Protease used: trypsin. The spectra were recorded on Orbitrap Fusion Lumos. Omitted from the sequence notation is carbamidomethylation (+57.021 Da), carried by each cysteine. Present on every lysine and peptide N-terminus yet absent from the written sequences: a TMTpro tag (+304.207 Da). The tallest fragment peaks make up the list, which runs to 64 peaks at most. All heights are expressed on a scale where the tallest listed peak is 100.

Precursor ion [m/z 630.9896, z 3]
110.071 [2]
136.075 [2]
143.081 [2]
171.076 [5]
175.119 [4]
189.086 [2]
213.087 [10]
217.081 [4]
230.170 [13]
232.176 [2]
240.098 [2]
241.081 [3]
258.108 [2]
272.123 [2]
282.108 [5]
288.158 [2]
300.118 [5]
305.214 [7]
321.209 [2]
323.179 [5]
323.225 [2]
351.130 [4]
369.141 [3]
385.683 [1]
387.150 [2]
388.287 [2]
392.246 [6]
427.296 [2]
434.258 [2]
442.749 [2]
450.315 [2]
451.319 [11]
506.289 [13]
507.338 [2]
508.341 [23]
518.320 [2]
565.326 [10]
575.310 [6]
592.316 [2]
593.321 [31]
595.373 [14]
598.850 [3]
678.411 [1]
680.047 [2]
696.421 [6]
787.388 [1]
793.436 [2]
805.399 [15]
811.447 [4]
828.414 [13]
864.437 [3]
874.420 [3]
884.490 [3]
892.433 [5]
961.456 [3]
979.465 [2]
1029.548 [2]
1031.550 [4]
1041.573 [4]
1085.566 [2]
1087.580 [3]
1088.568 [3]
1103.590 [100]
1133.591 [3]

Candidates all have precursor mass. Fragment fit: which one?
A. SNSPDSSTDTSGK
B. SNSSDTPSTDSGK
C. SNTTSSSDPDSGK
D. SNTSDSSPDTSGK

Answer: A (SNSPDSSTDTSGK). Matching the b and y ions to the spectrum gives 11 for A, 7 for B, 5 for C and 7 for D.

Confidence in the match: very high
Marked peaks:
451.319	y1
508.341	y2
595.373	y3
696.421	y4
811.447	y5
392.246	b1
506.289	b2
593.321	b3
805.399	b5
892.433	b6
979.465	b7
678.411	y4-H2O
793.436	y5-H2O
575.310	b3-H2O
787.388	b5-H2O
874.420	b6-H2O
961.456	b7-H2O
565.326	a3
864.437	a6
282.108	internal-SPD-H2O
300.118	internal-SPD
387.150	internal-SPDS
305.214	tag ion